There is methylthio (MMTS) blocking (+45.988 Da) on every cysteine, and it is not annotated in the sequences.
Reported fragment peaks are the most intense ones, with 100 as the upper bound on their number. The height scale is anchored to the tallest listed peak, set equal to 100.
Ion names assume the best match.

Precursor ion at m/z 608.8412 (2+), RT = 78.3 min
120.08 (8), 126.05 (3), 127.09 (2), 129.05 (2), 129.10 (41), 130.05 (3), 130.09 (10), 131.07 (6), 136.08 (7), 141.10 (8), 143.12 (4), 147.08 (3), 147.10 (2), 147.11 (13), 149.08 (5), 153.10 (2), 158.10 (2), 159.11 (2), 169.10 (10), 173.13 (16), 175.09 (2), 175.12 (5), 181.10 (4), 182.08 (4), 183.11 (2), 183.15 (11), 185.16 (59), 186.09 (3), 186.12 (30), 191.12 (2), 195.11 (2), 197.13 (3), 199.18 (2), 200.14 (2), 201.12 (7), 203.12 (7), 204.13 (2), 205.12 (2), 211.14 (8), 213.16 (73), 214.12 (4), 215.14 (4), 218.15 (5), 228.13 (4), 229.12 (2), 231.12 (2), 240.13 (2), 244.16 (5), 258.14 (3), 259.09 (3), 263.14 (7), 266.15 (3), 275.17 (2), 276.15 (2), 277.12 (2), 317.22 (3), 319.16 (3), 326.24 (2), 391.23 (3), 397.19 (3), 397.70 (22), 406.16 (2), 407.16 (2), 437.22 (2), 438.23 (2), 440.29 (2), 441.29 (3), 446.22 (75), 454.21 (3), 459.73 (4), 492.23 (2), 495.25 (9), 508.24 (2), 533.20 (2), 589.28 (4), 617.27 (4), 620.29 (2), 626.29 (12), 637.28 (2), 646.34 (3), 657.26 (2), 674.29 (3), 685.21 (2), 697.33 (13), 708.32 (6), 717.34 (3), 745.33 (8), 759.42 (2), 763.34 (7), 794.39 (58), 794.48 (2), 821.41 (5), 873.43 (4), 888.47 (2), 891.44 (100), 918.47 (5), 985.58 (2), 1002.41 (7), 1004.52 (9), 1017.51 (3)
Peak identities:
ion	m/z
y1-H2O	129.10
y1-NH3	130.09
Imm-Y	136.08
int(PA-CO)	141.10
y1	147.11
int(PA)	169.10
int(IP-CO)	183.15
a2	185.16
int(PP)	195.11
y2-H2O	200.14
y2-NH3	201.12
int(IP)	211.14
b2	213.16
y2	218.15
y3-NH3	258.14
int(PPA)	266.15
y3	275.17
b3	326.24
int(PPAM)	397.19
y8++	397.70
y4	438.23
y9++	446.22
int(PPAMG)	454.21
y5	495.25
int(PPAMGY)	617.27
y6	626.29
y7	697.33
y8	794.39
y9	891.44
y10	1004.52
Putative peptide: LVIPPAMGYGAK - firm, 99%
PTMs: none
Elemental formula: C57H93N13O14S
Monoisotopic mass: 1215.6686 Da
Precursor error: -0.6 ppm
Intensity explained: 68%
Bond coverage: 10 of 11
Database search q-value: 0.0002
Measured neutral mass: 1215.668 Da

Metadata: Material from Marchantia polymorpha was analysed. The proteins were cleaved with trypsin. Peptides were fragmented with HCD and the spectra were recorded on Orbitrap Exploris 480.